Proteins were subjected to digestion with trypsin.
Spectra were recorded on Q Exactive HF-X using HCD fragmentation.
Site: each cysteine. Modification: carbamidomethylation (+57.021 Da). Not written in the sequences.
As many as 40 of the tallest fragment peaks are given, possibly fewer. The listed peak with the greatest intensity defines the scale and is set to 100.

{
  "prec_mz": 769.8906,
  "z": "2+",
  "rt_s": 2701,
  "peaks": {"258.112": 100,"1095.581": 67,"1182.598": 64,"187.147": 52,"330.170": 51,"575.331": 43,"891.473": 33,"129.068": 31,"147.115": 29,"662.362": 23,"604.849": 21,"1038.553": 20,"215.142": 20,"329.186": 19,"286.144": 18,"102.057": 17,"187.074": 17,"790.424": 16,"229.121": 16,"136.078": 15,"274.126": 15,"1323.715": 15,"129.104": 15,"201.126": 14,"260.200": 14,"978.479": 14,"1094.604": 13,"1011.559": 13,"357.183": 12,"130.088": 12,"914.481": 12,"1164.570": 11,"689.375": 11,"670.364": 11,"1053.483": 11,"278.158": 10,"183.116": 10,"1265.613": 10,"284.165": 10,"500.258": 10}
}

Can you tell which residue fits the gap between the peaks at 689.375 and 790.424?
The match is threonine (T): gap 101.049, residue mass 101.048.

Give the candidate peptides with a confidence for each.
AGEVSGFTTNPSLMK
Match confidence: 0.99
Lower-ranked matches: n/a

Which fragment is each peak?
* 147.115 = y1
* 278.158 = y2
* 575.331 = y5
* 689.375 = y6
* 790.424 = y7
* 891.473 = y8
* 1038.553 = y9
* 1182.598 = y11
* 129.068 = b2
* 258.112 = b3
* 357.183 = b4
* 129.104 = y1-H2O
* 130.088 = y1-NH3
* 329.186 = a4
* 183.116 = internal SL-H2O
* 187.074 = internal GE
* 201.126 = internal SL
* 229.121 = internal EV
* 286.144 = internal GEV
* 102.057 = E immonium

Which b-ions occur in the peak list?
b2, b3 and b4.

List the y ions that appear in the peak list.
y1, y2, y5, y6, y7, y8, y9 and y11.

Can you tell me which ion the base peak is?
The peak at m/z 258.112 is b3: the first 3 residues (AGE), charge 1+.

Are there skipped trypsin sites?
Zero.